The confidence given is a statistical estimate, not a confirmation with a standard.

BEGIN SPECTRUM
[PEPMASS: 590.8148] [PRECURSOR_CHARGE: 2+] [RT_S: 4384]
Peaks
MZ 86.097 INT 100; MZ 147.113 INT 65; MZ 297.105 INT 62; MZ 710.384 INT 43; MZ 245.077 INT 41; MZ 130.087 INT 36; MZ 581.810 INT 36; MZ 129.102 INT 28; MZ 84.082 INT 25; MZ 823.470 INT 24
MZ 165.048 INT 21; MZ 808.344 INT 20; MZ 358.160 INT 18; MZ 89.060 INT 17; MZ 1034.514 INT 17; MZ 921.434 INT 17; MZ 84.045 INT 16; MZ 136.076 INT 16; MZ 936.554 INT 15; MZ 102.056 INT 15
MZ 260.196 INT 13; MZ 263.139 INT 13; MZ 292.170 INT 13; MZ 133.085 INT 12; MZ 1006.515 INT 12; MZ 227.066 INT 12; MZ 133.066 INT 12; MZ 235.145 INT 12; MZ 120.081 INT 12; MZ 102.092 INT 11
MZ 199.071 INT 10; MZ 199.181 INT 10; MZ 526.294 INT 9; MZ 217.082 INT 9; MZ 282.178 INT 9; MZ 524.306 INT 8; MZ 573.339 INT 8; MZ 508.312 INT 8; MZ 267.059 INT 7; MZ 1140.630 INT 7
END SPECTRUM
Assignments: 147.11 is y1 +K | 260.20 is y2 +L | 524.31 is y4 +E(na)I | 710.38 is y5 +W | 823.47 is y6 +I | 936.55 is y7 +L | 526.29 is y8 2+ +D | 245.08 is b2 +ED | 358.16 is b3 +L | 808.34 is b6 +IWE(na) | 921.43 is b7 +I | 1034.51 is b8 +L | 129.10 is y1-H2O | 130.09 is y1-NH3 | 227.07 is b2-H2O | 102.06 is a1 | 217.08 is a2 | 581.81 is precursor-H2O 2+ | 84.05 is immonium E-H2O | 84.08 is immonium K-NH3 | 86.10 is immonium L/I
Proposed peptides: {"EDLIWEILK with a sodium ion in place of a proton (+21.982 Da); the site is not settled": 0.90}
Organism: Mus musculus | Precursor neutral mass: 1179.615 Da

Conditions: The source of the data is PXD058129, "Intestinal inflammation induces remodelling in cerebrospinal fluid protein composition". Sample from Mus musculus. CSF (20 µL) enriched with PreOmics ENRICH-iST kit, trypsin digestion, desalting; EASY-nLC 1000 C18 column, 100 min gradient, Q Exactive data-dependent acquisition, label-free. Proteolysis: trypsin. The instrument used was Q Exactive.